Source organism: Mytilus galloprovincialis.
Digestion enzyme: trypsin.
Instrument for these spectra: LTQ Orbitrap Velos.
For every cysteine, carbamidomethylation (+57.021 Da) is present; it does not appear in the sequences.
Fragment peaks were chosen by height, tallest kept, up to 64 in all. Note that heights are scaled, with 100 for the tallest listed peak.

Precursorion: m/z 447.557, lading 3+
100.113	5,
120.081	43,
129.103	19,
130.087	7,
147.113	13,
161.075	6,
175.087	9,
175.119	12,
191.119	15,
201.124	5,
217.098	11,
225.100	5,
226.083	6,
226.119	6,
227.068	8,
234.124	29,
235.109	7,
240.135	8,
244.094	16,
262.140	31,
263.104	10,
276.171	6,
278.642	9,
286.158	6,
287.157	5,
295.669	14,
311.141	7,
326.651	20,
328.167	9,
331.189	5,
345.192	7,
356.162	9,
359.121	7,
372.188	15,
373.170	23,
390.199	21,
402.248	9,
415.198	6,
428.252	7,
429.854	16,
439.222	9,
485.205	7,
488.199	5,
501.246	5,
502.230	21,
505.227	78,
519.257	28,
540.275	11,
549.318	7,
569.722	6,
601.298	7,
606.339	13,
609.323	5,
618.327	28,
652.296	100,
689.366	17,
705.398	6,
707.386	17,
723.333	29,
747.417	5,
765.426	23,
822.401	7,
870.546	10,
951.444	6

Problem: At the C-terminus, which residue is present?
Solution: Lysine, symbol K.

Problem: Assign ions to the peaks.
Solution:
- y1 +K, 147.113
- y2 +D, 262.140
- y3 +Q, 390.199
- y4 +D, 505.227
- y5 +F, 652.296
- y5^2, 326.651
- y6 +A, 723.333
- y7 +V, 822.401
- y9^2 +KE, 540.275
- b4, 519.257
- b5 +V, 618.327
- b6 +A, 689.366
- y1-H2O, 129.103
- y1-NH3, 130.087
- y3-H2O, 372.188
- y3-NH3, 373.170
- y4-NH3, 488.199
- b4-H2O, 501.246
- b4-NH3, 502.230
- b5-NH3, 601.298
- a2, 234.124
- internal FD-CO, 235.109
- internal DQ, 244.094
- internal FD, 263.104
- internal FK, 276.171
- internal DQD, 359.121
- internal KEVA, 428.252
- imm(F), 120.081

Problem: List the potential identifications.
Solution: {"NFKEVAFDQDK": "very high, 99%"}

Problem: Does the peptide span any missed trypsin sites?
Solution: No cut occurred after K3, so the count is 1.